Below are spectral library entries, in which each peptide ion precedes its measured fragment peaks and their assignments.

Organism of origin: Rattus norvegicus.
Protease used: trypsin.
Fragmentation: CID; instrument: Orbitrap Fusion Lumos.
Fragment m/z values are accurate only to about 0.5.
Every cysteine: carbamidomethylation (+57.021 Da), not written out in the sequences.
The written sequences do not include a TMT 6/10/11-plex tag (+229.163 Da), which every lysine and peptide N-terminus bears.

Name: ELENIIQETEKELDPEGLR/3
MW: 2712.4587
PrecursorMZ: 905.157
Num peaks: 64
345.23 4 y3
554.40 1
571.27 36 y5
572.27 8 y5 isotope
573.15 1
601.29 3 b3
687.38 2
715.38 3 b4
737.72 1
743.30 2
749.47 1
758.56 2
789.43 2
791.56 1
797.31 1
798.32 1
799.41 1
814.84 2
820.55 3
828.52 2
829.66 2
839.86 2
844.46 1
846.25 1
850.28 1
876.56 2
878.51 1
883.26 1
885.57 1
887.40 7
890.17 2
891.17 1
893.72 4 b11^2
896.30 2
937.84 2
943.93 2
958.21 7 b12^2
959.26 1
1014.76 5 b13^2
1020.33 2
1023.45 2
1031.51 2
1057.31 2 y16^2
1061.36 2
1063.27 5 b14-H2O^2
1064.18 2
1065.62 2
1069.52 1
1072.34 100 b14^2
1073.21 7
1074.05 3
1130.53 2
1169.62 1
1178.25 1
1185.54 8
1198.55 2
1213.92 1
1243.06 1
1270.15 1
1270.93 2
1278.07 2
1279.11 5
1280.05 2
1315.81 1
Estimated probability: 0.99

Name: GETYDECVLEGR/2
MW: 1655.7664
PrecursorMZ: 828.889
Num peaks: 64
312.16 8
416.26 9 b2
474.22 6 y4
517.24 9 b3
546.66 6
652.25 5 a4
680.27 14 b4
714.79 42
720.61 7
733.29 22 y6
771.26 8
774.35 9
777.61 8
778.49 5
779.73 15
780.90 6
783.30 17
784.31 10
785.60 8
787.50 6
790.08 9
790.71 6
793.20 6
795.37 100 b5
796.52 14 b5 isotope
797.51 16
800.22 6
802.25 9
804.56 8
805.98 18
806.84 21
807.75 15
808.60 7
810.27 12
810.87 27
812.26 13
813.45 7
816.85 30
818.38 7
819.95 38 precursor-H2O^2
844.35 9 y7-H2O
862.39 100 y7
924.39 27 b6
977.35 11 y8
993.47 12
1061.43 7
1068.63 8
1078.04 14
1084.46 15 b7
1090.43 6
1140.63 15 y9
1149.03 6
1157.40 11
1158.19 53
1166.17 32
1183.50 30 b8
1241.49 19 y10
1296.61 17 b9
1425.68 32 b10
1427.67 8
1482.84 10
1498.64 8
1499.64 16
1500.66 27
Estimated probability: 0.99

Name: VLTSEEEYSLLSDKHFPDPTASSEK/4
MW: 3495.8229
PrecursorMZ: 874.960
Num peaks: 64
376.24 9 y1
474.90 5 y7^2
621.37 5
654.19 5
679.32 5 y4
721.48 7
725.31 5
730.92 18 b15^3
770.56 12
772.52 5
779.91 40 b16^3
792.31 8
811.85 5
816.06 11
818.74 6
831.49 5
834.45 7 y6-NH3
839.42 13 b13-H2O^2
841.64 9
842.93 19
843.64 6
844.57 7
848.27 23 b13^2
849.31 5
850.58 100 b18^3
851.41 13
853.72 14
855.66 9
857.12 9
858.00 5
858.81 11
859.61 6
861.26 6
862.22 17
863.45 8
864.56 6
865.84 7
901.15 7
904.63 7
906.06 6
912.60 5
916.47 4
934.28 5
940.54 5
944.89 10
948.56 49 y7
949.49 12 y7 isotope
974.56 9
992.71 5
996.53 6
1001.42 10
1002.39 9
1003.26 5
1017.41 6 b7
1027.29 9 b14^2
1035.81 4
1041.50 7
1071.31 4
1073.27 6
1095.64 12 b15^2
1114.36 9
1160.68 19 y9
1169.41 13 b16^2
1275.48 5
Estimated probability: 0.99

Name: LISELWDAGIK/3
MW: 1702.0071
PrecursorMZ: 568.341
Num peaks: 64
230.20 4
277.07 3
302.17 4
329.23 6
375.19 5
376.26 70 y1
377.26 7 y1 isotope
421.25 7
453.23 3
455.22 4
456.31 6 b2
475.11 9
476.19 3
476.94 6
477.80 5
485.89 42
486.81 4
489.35 15 y2
490.33 4 y2 isotope
491.26 3
493.60 4
497.08 7
502.57 9
503.60 4
509.27 3
511.70 7
518.73 5
523.51 7
524.39 9
525.30 4
525.91 7
531.64 3
532.72 14
536.35 3
540.34 17
543.57 9
545.13 4
546.36 26 y3
547.28 5 y3 isotope
548.50 3
550.30 14
551.19 8
554.36 6
559.36 36
562.27 7
579.43 20 b8^2
598.70 3
607.83 43 b9^2
608.46 13
617.41 5 y4
650.34 4
655.51 3
664.53 100 b10^2
702.15 3
732.52 3 y5
785.50 12 b5
803.11 4
836.45 4
841.47 12
889.45 3
970.54 10
971.58 3
1214.74 6 b9
1215.66 3 b9 isotope
Estimated probability: 0.99